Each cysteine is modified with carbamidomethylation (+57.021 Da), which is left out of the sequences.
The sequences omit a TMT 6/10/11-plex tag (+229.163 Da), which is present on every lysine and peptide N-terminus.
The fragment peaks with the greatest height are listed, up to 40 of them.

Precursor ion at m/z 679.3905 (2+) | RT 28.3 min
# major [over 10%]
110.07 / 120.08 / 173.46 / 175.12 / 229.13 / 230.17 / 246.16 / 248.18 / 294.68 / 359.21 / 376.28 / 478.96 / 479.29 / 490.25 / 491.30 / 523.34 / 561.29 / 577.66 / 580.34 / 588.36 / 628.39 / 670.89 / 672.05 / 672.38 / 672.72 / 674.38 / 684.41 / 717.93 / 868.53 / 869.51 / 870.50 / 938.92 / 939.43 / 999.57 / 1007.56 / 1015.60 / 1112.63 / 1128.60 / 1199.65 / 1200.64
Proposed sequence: EMAIPVLEAR
Estimated probability: 99%
Elemental formula: C57[13C]4H105N14[15N]O17S; Error: +1.9 ppm; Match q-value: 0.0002; Protein: Delta-1-pyrroline-5-carboxylate synthase (ALDH18A1, P54886); Order taken from the database: P5-V6, L7-E8
Peak labels: {"175.12": "y1", "246.16": "y2", "684.41": "y6", "868.53": "y8", "999.57": "y9", "359.21": "b1", "490.25": "b2", "561.29": "b3", "674.38": "b4", "870.50": "b6", "1112.63": "b8", "229.13": "y2-NH3", "230.17": "whole tag"}

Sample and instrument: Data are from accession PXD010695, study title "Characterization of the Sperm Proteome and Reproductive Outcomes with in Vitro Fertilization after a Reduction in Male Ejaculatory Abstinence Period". Sample species: Homo sapiens. Sample details: material: sperm from semen; clinical group: normal. Protein digestion was performed with trypsin. Fragment spectra were generated by HCD and measured on Orbitrap Fusion.